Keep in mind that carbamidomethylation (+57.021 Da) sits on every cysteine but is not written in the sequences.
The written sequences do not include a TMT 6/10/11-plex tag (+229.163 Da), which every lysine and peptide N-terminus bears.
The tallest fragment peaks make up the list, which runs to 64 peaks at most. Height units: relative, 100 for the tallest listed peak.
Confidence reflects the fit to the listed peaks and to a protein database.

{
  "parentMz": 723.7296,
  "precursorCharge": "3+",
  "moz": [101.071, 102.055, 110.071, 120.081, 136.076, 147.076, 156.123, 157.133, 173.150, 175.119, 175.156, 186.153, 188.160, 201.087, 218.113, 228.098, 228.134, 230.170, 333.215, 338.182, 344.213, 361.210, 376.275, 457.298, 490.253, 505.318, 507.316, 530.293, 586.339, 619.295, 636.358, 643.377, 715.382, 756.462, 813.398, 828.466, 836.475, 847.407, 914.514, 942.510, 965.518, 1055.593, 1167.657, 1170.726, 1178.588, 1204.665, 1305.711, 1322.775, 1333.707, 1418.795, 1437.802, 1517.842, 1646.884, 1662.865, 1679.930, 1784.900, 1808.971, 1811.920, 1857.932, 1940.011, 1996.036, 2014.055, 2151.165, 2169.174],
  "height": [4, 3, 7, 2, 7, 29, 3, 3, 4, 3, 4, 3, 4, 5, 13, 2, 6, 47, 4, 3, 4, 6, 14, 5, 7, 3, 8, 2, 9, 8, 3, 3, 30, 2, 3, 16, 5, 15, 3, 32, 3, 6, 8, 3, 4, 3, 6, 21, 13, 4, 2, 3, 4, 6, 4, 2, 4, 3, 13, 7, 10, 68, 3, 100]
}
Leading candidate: MEEIDKEISEMK (0.99)
Modified residues: only the fixed ones; Formula: C85[13C]12H164N17[15N]3O30S2; Calculated mass: 2168.1677 Da; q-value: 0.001; Observed mass: 2168.167 Da; Order not shown by the fragments: I8-S9
Peak identities: p 2169.174, tag ion 230.170, b8-NH3(2+) 715.382, y7 1322.775, b5 847.407, y1 376.275, b7 1333.707, y2 507.316, b3 619.295, b2 490.253, b10 1662.865, b1 361.210, a7 1305.711, y5 836.475, a1 333.215, y11 1808.971, y10 1679.930, imm E 102.055, b6 1204.665, y3 636.358, y6 965.518, y8 1437.802

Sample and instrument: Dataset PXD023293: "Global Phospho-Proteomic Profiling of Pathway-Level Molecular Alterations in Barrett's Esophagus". Derived from Homo sapiens. Experimental condition: material: esophageal biopsy; multiplexed: Barrett's esophagus, paired adjacent normal and non-Barrett's control biopsies. The digesting enzyme was trypsin. MS instrument: Q Exactive HF-X. Processing: isotope clusters collapsed and converted to charge 1; other peaks left as measured.